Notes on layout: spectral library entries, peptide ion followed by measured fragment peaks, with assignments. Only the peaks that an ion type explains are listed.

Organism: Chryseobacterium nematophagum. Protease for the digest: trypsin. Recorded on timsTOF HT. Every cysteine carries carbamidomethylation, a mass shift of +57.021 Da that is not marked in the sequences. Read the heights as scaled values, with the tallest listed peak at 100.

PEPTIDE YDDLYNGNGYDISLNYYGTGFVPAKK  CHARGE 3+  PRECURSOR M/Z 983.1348
Masse 394.13 Int. 58.2 (b3)
Masse 443.30 Int. 25.1 (y4)
Masse 479.21 Int. 13.3 (a4)
Masse 489.20 Int. 8.3 (b4-H2O)
Masse 507.21 Int. 37.2 (b4)
Masse 542.36 Int. 4.1 (y5)
Masse 615.84 Int. 6.9 (y11^2)
Masse 642.28 Int. 13.2 (a5)
Masse 670.27 Int. 12.9 (b5)
Masse 746.46 Int. 12.8 (y7)
Masse 772.91 Int. 10.9 (y14^2)
Masse 784.31 Int. 11.2 (b6)
Masse 824.32 Int. 3.7 (b7-NH3)
Masse 847.50 Int. 7.3 (y8)
Masse 904.53 Int. 12.4 (y9)
Masse 968.51 Int. 3.6 (y17^2)
Masse 977.47 Int. 6.5 (precursor-NH3^3)
Masse 988.49 Int. 6.9 (y18-NH3^2)
Masse 1067.59 Int. 16.7 (y10)
Masse 1082.56 Int. 12.9 (y20^2)
Masse 1131.05 Int. 7.9 (y21-NH3^2)
Masse 1212.57 Int. 9.7 (y22-NH3^2)
Masse 1221.10 Int. 19.0 (y22^2)
Masse 1221.60 Int. 33.5 (y22^2 isotope)
Masse 1335.15 Int. 6.0 (y24^2)
Masse 1344.70 Int. 17.0 (y12)
Masse 1772.94 Int. 6.1 (y16)
Masse 1880.82 Int. 3.3 (b16)
Masse 1935.98 Int. 5.5 (y17)
Masse 2164.08 Int. 45.3 (y20)
Masse 2278.11 Int. 88.2 (y21)
Masse 2424.15 Int. 13.8 (y22-NH3)
Masse 2537.26 Int. 5.7 (y23-NH3)
Masse 2554.26 Int. 20.7 (y23)
Masse 2669.27 Int. 17.0 (y24)
Masse 2947.39 Int. 100.0 (precursor)
Estimated probability: 99%

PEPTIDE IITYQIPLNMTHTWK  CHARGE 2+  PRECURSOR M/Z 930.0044
Masse 328.22 Int. 27.7 (b3)
Masse 333.19 Int. 6.4 (y2)
Masse 393.18 Int. 33.5 (internal TYQ)
Masse 405.21 Int. 10.3 (internal YQI)
Masse 456.23 Int. 4.5 (internal PLNM)
Masse 491.28 Int. 5.7 (b4)
Masse 553.29 Int. 8.0 (y4-H2O)
Masse 564.28 Int. 11.6 (y9^2)
Masse 571.30 Int. 14.3 (y4)
Masse 601.33 Int. 10.6 (b5-H2O)
Masse 602.33 Int. 10.9 (b5-NH3)
Masse 619.34 Int. 37.0 (b5)
Masse 714.41 Int. 11.6 (b6-H2O)
Masse 732.43 Int. 25.2 (b6)
Masse 808.41 Int. 7.4 (y13-NH3^2)
Masse 873.45 Int. 9.5 (y14^2)
Masse 899.42 Int. 6.2 (y7-H2O)
Masse 917.43 Int. 9.9 (y7)
Masse 920.98 Int. 7.3 (precursor-H2O^2)
Masse 1127.57 Int. 100.0 (y9)
Masse 1223.64 Int. 4.7 (y10-NH3)
Masse 1240.63 Int. 13.9 (y10)
Masse 1514.74 Int. 7.3 (y12-NH3)
Estimated probability: 99%

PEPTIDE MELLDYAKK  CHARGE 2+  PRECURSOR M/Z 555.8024
Masse 233.09 Int. 12.2 (a2)
Masse 243.08 Int. 3.4 (b2-H2O)
Masse 261.09 Int. 13.8 (b2)
Masse 275.21 Int. 3.2 (y2)
Masse 342.20 Int. 7.7 (internal LLD)
Masse 346.25 Int. 6.8 (y3)
Masse 369.22 Int. 3.1 (y6^2)
Masse 374.18 Int. 9.1 (b3)
Masse 463.22 Int. 12.1 (internal LDYA)
Masse 505.27 Int. 3.7 (internal LLDY)
Masse 509.31 Int. 29.7 (y4)
Masse 546.80 Int. 9.7 (precursor-H2O^2)
Masse 547.29 Int. 6.6 (precursor-NH3^2)
Masse 624.34 Int. 38.8 (y5)
Masse 719.41 Int. 5.1 (y6-H2O)
Masse 737.42 Int. 62.9 (y6)
Masse 832.49 Int. 4.6 (y7-H2O)
Masse 850.50 Int. 100.0 (y7)
Masse 961.55 Int. 4.3 (y8-H2O)
Masse 979.54 Int. 75.2 (y8)
Estimated probability: 99%

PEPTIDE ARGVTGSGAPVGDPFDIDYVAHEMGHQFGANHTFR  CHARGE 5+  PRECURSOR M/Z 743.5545
Masse 334.68 Int. 2.2 (b8-H2O^2)
Masse 360.16 Int. 4.0 (internal DPF)
Masse 369.18 Int. 10.1 (internal PVGD)
Masse 427.73 Int. 2.3 (b10^2)
Masse 542.31 Int. 3.0 (b6)
Masse 560.29 Int. 2.0 (y4)
Masse 588.27 Int. 4.8 (internal PFDID)
Masse 601.34 Int. 1.8 (a7)
Masse 607.80 Int. 3.0 (y10^2)
Masse 629.34 Int. 2.9 (b7)
Masse 636.30 Int. 2.5 (y11^2)
Masse 658.36 Int. 3.8 (a8)
Masse 668.35 Int. 2.3 (b8-H2O)
Masse 674.34 Int. 1.9 (y5)
Masse 686.36 Int. 42.9 (b8)
Masse 729.40 Int. 49.0 (a9)
Masse 739.40 Int. 1.6 (b9-H2O)
Masse 745.38 Int. 1.9 (y6)
Masse 751.33 Int. 2.8 (internal PFDIDY)
Masse 757.33 Int. 4.5 (y13-H2O^2)
Masse 757.40 Int. 100.0 (b9)
Masse 766.34 Int. 2.8 (y13^2)
Masse 766.84 Int. 4.2 (y13^2 isotope)
Masse 802.39 Int. 11.6 (y7)
Masse 854.45 Int. 4.8 (b10)
Masse 861.38 Int. 2.6 (y15-H2O^2)
Masse 919.92 Int. 4.6 (y16^2)
Masse 949.46 Int. 9.8 (y8)
Masse 1058.97 Int. 6.9 (y18^2)
Masse 1059.52 Int. 3.0 (y9-H2O)
Masse 1077.53 Int. 5.6 (y9)
Masse 1125.57 Int. 3.8 (b13)
Masse 1381.11 Int. 3.9 (y24^2)
Masse 1402.64 Int. 3.6 (y12)
Masse 1531.69 Int. 1.6 (y13)
Masse 1668.75 Int. 13.3 (y14)
Masse 1739.78 Int. 15.0 (y15)
Masse 1838.85 Int. 6.0 (y16)
Masse 2001.91 Int. 13.0 (y17)
Masse 2098.92 Int. 3.9 (y18-H2O)
Masse 2116.94 Int. 3.6 (y18)
Masse 2230.02 Int. 19.9 (y19)
Masse 2345.05 Int. 26.4 (y20)
Masse 2475.10 Int. 4.1 (y21-NH3)
Masse 2492.12 Int. 29.8 (y21)
Masse 2589.18 Int. 91.1 (y22)
Masse 2761.22 Int. 30.7 (y24)
Masse 2860.27 Int. 2.1 (y25)
Masse 2939.33 Int. 1.9 (y26-H2O)
Masse 2957.36 Int. 82.4 (y26)
Estimated probability: 98%